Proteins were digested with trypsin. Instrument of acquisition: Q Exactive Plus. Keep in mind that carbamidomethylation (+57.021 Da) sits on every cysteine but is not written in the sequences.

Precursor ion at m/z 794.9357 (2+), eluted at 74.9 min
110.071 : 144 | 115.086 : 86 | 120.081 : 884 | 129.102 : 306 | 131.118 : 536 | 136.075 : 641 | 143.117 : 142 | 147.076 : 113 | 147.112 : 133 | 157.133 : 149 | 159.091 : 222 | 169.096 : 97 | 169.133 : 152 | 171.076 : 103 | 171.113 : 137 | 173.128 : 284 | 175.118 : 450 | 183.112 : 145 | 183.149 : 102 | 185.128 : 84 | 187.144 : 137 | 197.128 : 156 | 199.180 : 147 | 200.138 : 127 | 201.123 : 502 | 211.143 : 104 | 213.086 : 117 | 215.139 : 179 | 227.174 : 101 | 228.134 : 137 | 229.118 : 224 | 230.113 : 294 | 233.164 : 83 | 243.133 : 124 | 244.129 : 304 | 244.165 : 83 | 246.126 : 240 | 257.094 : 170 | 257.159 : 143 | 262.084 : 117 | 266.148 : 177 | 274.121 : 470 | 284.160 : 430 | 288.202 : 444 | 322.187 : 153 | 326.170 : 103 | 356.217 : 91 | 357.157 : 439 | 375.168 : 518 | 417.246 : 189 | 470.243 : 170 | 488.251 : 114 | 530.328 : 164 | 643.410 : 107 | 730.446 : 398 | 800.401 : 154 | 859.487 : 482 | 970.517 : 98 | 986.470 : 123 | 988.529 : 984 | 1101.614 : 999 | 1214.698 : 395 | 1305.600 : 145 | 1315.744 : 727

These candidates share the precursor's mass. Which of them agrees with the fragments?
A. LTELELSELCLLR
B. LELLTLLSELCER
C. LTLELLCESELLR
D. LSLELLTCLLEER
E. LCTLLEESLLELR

Which one? E, LCTLLEESLLELR.

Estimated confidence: almost certain
Annotation: y1 175.118, y2 288.202, y3 417.246, y4 530.328, y5 643.410, y6 730.446, y7 859.487, y8 988.529, y9 1101.614, y10 1214.698, y11 1315.744, b2 274.121, b3 375.168, b4 488.251, y8-H2O 970.517, b3-H2O 357.157, b4-H2O 470.243, a2 246.126, internal SL-CO 173.128, internal SL-H2O 183.112, internal TL-CO 187.144, internal TL-H2O 197.128, internal LL-CO 199.180, internal SL 201.123, internal TL 215.139, internal LL 227.174, internal LE 243.133, internal CT 262.084, internal LLE 356.217